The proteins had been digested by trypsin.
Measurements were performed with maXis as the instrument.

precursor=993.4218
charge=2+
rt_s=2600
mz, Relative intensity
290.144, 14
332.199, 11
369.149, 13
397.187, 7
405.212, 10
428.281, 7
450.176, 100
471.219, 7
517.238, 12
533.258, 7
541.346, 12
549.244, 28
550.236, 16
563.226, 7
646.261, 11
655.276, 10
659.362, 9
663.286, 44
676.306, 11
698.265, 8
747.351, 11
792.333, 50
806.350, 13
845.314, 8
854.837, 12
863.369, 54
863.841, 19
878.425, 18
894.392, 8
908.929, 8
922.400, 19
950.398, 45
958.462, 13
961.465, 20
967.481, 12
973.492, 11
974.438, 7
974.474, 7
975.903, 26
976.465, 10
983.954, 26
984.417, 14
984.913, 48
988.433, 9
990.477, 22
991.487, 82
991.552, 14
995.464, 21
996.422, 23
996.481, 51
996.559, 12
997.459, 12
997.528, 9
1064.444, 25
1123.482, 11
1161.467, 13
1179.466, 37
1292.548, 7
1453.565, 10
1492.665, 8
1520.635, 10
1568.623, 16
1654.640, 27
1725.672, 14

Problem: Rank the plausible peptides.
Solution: {"LFASDC(cam)LDNSAENVC(cam)DR": 0.99}

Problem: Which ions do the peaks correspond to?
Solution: 290.14 (y2), 450.18 (y3), 549.24 (y4), 663.29 (y5), 792.33 (y6), 863.37 (y7), 950.40 (y8), 1064.44 (y9), 1179.47 (y10), 1292.55 (y11), 1654.64 (y14), 1725.67 (y15), 332.20 (b3), 922.40 (b8), 1123.48 (b10), 646.26 (y5-NH3), 1161.47 (y10-H2O), 854.84 (y15-NH3^2+), 984.42 (parent-H2O^2+), 984.91 (parent-NH3^2+)

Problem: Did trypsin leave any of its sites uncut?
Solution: None were missed.